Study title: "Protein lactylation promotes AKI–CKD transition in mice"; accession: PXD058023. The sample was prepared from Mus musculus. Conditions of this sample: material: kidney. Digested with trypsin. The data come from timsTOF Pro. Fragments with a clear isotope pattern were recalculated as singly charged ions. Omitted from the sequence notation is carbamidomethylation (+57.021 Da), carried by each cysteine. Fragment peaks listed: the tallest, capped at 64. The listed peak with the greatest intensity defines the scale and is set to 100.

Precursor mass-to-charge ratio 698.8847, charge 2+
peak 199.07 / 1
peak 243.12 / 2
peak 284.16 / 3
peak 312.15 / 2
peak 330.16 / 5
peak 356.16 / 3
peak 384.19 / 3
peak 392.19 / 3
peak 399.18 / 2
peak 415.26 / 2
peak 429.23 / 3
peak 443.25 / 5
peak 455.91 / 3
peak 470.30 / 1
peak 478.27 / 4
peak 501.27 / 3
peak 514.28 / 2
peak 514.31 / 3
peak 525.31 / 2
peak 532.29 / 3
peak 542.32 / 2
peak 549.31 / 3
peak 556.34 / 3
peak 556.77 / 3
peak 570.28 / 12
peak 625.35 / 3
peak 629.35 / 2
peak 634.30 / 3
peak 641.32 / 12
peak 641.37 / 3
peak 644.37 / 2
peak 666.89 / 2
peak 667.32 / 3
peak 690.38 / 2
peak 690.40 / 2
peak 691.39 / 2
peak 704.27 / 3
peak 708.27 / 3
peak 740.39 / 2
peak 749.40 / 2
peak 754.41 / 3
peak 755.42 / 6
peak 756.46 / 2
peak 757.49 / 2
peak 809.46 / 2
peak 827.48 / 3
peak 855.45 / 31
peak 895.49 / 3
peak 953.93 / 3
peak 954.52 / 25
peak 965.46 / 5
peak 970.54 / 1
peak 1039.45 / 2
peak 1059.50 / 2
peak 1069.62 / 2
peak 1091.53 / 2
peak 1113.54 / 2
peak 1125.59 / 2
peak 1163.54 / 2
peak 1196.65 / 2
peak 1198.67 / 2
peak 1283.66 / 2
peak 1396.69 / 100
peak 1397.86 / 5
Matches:
- LSEIVTLAK(hib)EAH | probable, 90%
Elemental formula: C62H105N15O21 | Share of listed intensity explained: 34% | Backbone bonds with an ion: 8 of 11 | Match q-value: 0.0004 | Specificity: one end was not made by the enzyme
Explained peaks: 855.45 y7, 954.52 y8, 570.28 y4, 641.32 y5, 330.16 b3, 443.25 b4, 356.16 y3, 754.41 y6, 625.35 b6-H2O, 827.48 b8, 525.31 y9-H2O++, 542.32 b5, 1196.65 y10, 312.15 b3-H2O, 690.38 precursor-NH3++, 756.46 b7, 809.46 b8-H2O